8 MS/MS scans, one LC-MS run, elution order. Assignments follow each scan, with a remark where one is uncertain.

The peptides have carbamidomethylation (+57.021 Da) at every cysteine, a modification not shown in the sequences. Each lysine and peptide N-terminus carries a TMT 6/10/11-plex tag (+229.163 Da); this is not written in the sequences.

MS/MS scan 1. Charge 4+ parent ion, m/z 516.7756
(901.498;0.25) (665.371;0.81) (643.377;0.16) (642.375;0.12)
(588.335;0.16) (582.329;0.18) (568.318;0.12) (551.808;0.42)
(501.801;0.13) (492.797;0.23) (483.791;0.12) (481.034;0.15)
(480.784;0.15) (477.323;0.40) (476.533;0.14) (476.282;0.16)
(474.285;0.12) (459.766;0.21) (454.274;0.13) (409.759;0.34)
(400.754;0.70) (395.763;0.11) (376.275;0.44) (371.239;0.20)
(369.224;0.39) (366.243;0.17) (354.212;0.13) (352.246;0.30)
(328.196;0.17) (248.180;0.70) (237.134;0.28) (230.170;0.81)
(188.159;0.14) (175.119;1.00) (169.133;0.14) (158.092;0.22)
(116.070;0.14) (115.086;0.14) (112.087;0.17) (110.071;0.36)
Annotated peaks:
* 112.09 = R-17 immonium
* 158.09 = y1-17
* 175.12 = y1
* 230.17 = cleaved tag
* 354.21 = y3-17
* 366.24 = b3^2+
* 371.24 = y3
* 400.75 = b4-98^2+
* 454.27 = y4-64
* 492.80 = b6-98^2+
* 568.32 = y5-64
* 665.37 = y6-64
Ranked matches: {"GSKS(ph)PSPRPNM(ox)PVR": 0.45, "GSKSPS(ph)PRPNM(ox)PVR": 0.45}
The site of the modification is ambiguous.

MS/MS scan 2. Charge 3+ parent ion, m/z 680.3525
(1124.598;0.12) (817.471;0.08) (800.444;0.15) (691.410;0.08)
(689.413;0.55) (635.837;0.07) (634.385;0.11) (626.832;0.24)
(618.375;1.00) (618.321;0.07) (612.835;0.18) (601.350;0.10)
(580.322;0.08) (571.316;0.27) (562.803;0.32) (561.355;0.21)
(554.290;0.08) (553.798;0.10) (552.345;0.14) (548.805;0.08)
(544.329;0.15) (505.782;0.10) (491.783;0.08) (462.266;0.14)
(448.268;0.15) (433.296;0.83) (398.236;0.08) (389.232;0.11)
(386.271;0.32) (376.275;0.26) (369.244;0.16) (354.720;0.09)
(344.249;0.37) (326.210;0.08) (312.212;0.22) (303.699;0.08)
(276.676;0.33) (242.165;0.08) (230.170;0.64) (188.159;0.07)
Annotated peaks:
* 230.17 = cleaved tag
* 242.17 = b2^2+
* 276.68 = b3-98^2+
* 326.21 = b4-98^2+
* 354.72 = b5-98^2+
* 376.28 = y1
* 386.27 = b1
* 398.24 = b6-98^2+
* 433.30 = y2
* 462.27 = b7-98^2+
* 505.78 = b8-98^2+
* 544.33 = y3-17
* 552.35 = b3-98
* 561.36 = y3
* 562.80 = b9-98^2+
* 601.35 = y4-17
* 618.38 = y4
* 626.83 = b10-98^2+
* 689.41 = y5
* 800.44 = y6-17
* 817.47 = y6
* 1124.60 = b9-98
Ranked matches: {"RPS(ph)VGSQSNQAGQGK": 0.99}

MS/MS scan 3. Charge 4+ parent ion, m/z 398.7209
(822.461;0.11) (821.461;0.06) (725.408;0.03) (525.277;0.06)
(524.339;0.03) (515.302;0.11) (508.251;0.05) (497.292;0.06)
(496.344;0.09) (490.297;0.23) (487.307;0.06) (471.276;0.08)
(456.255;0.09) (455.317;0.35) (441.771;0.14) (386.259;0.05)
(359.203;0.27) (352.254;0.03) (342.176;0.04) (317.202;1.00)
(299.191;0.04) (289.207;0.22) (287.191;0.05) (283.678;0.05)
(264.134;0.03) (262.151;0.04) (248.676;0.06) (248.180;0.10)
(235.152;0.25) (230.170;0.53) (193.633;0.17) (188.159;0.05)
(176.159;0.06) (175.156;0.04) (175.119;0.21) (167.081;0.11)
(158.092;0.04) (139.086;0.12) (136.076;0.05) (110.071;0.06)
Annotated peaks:
* 158.09 = y1-17
* 175.12 = y1
* 230.17 = cleaved tag
* 262.15 = y2
* 289.21 = a1
* 317.20 = b1
* 342.18 = y3-17
* 359.20 = y3
* 386.26 = a2
* 441.77 = y6-98^2+
* 455.32 = internal PK
* 456.26 = y4
* 487.31 = a3
* 490.30 = y7-98^2+
* 497.29 = b3-18
* 515.30 = b3
* 525.28 = y5-98
Ranked matches: {"SPTPKS(ph)PPSR": 0.99}

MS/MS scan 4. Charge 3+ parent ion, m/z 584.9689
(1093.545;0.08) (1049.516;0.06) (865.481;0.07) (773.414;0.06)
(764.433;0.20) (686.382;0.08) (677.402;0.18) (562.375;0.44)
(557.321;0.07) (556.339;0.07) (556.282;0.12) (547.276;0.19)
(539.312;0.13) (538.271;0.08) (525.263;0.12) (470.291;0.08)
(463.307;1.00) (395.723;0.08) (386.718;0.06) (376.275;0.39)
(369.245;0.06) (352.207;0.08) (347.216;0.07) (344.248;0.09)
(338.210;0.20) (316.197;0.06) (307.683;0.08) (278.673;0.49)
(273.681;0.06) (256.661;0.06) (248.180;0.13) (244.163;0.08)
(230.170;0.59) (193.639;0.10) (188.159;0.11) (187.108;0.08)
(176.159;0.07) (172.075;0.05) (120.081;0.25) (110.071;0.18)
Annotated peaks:
* 120.08 = F immonium
* 187.11 = internal VS
* 193.64 = b1^2+
* 230.17 = cleaved tag
* 244.16 = b2^2+
* 278.67 = b3-98^2+
* 352.21 = b4-98^2+
* 376.28 = y1
* 395.72 = b5-98^2+
* 463.31 = y2
* 470.29 = b2-17
* 547.28 = b8-98^2+
* 556.34 = b3-98
* 562.38 = y3
* 677.40 = y4
* 764.43 = y5
* 865.48 = y6
* 1093.55 = b8-98
Ranked matches: {"RTS(ph)FSTSDVSK": 0.95}

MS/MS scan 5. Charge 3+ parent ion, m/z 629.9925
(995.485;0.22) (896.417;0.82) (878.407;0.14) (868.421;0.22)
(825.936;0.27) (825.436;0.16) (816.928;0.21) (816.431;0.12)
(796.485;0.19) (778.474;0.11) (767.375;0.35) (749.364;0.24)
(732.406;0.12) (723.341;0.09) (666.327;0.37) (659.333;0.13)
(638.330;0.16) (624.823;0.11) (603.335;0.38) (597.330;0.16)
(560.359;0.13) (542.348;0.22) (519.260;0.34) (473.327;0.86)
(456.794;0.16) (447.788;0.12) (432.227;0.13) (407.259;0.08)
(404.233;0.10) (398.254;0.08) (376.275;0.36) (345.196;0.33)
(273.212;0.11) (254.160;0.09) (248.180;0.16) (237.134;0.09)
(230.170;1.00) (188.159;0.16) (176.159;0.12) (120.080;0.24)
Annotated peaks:
* 120.08 = F immonium
* 230.17 = cleaved tag
* 254.16 = internal PR
* 345.20 = b1
* 376.28 = y1
* 398.25 = y5-98^2+
* 404.23 = a2
* 432.23 = b2
* 447.79 = y6-98^2+
* 473.33 = y2
* 519.26 = b3
* 542.35 = y3-98
* 597.33 = prec-98^3+
* 624.82 = b9^2+
* 638.33 = a4
* 659.33 = b10-98^2+
* 666.33 = b4
* 749.36 = b5-18
* 767.38 = b5
* 868.42 = a6
* 878.41 = b6-18
* 896.42 = b6
* 995.49 = b7
Ranked matches: {"DSSFTEVPRS(ph)PK": 0.99}

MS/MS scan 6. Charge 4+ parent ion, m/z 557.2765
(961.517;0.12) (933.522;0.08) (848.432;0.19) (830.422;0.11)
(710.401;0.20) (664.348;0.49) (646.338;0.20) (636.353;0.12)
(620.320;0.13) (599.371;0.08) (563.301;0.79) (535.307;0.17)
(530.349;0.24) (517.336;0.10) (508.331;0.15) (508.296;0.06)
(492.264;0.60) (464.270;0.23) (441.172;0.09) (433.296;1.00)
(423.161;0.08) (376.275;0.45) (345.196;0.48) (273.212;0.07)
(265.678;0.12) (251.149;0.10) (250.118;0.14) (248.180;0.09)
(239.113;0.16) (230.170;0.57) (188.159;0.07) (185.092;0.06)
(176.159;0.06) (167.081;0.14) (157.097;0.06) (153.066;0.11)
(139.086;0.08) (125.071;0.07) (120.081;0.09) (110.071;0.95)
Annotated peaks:
* 110.07 = H immonium
* 120.08 = F immonium
* 157.10 = internal PS-28
* 167.08 = internal PS-18
* 185.09 = internal PS
* 230.17 = cleaved tag
* 239.11 = internal HT
* 251.15 = internal LH
* 265.68 = y3^2+
* 345.20 = b1
* 376.28 = y1
* 433.30 = y2
* 441.17 = internal HTSD
* 464.27 = a2
* 492.26 = b2
* 530.35 = y3
* 535.31 = a3
* 563.30 = b3
* 599.37 = y4-98
* 636.35 = a4
* 646.34 = b4-18
* 664.35 = b4
* 830.42 = b6-18
* 848.43 = b6
* 933.52 = a7
* 961.52 = b7
Ranked matches: {"DFATPSLHTSDQS(ph)PGK": 0.85, "DFATPSLHTS(ph)DQSPGK": 0.10, "DFATPSLHT(ph)SDQSPGK": 0.05}
The site of the modification is ambiguous.

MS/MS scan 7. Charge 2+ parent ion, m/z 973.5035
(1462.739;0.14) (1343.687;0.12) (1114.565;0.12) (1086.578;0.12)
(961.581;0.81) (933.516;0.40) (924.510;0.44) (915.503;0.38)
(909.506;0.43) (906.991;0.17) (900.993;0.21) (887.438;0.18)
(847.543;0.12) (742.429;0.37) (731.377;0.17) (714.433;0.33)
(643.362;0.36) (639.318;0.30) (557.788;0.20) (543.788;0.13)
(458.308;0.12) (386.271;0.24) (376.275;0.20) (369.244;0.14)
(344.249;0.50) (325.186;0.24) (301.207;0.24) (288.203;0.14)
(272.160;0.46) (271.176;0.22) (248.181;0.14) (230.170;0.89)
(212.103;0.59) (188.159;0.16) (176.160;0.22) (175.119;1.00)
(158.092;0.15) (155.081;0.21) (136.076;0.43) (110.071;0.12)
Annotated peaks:
* 136.08 = Y immonium
* 158.09 = y1-17
* 175.12 = y1
* 230.17 = cleaved tag
* 271.18 = y2-17
* 288.20 = y2
* 386.27 = b1
* 458.31 = y4
* 557.79 = b8-98^2+
* 639.32 = b9-98^2+
* 731.38 = b11-98^2+
* 847.54 = y7
* 887.44 = b6-98
* 924.51 = prec-98^2+
* 961.58 = y8
* 1114.57 = b8-98
Ranked matches: {"RTSS(ph)EDNLYLAVLR": 0.60, "RTS(ph)SEDNLYLAVLR": 0.20, "RT(ph)SSEDNLYLAVLR": 0.20}
The site of the modification is ambiguous.

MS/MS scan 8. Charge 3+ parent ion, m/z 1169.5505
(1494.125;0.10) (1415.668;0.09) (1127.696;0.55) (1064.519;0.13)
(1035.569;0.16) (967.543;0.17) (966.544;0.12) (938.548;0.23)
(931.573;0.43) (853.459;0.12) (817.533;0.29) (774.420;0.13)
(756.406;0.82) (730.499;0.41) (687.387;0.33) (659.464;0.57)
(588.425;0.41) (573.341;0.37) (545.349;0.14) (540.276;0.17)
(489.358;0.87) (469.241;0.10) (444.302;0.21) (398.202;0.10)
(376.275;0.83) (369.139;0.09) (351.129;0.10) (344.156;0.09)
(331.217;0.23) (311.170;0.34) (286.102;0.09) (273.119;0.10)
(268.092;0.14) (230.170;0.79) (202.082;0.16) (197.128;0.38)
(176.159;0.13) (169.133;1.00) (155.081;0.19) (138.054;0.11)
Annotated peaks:
* 155.08 = internal GP
* 169.13 = internal PV-28
* 197.13 = internal PV
* 202.08 = internal NS
* 230.17 = cleaved tag
* 273.12 = internal NSA
* 311.17 = internal PVN
* 331.22 = b1
* 344.16 = internal NSAA
* 376.28 = y1
* 398.20 = internal PVNS
* 444.30 = b2
* 469.24 = internal PVNSA
* 489.36 = y2
* 540.28 = internal PVNSAA
* 545.35 = a3
* 573.34 = b3
* 588.43 = y3
* 659.46 = y4
* 687.39 = b4
* 730.50 = y5
* 756.41 = b5-98
* 817.53 = y6
* 853.46 = b6-98
* 931.57 = y7
* 966.54 = b7-98
* 1064.52 = b7
* 1127.70 = y9
* 1415.67 = b11-98
Ranked matches: {"TLENS(ph)PISSCDTS(ph)DTEGPVPVNSAAVLK": 0.35, "TLENS(ph)PISSCDTSDT(ph)EGPVPVNSAAVLK": 0.25, "TLENS(ph)PISSCDT(ph)SDTEGPVPVNSAAVLK": 0.20, "TLENS(ph)PISS(ph)CDTSDTEGPVPVNSAAVLK": 0.10}
The site of the modification is ambiguous.

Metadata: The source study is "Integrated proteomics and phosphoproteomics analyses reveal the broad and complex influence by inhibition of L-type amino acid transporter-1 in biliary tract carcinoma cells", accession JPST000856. Organism of origin: Homo sapiens. The sample: strain: KKU-100; material: biliary tract cancer cells; extract: IMAC phosphopeptide enrichment. Protease for the digest: trypsin. Analysis was carried out on Q Exactive.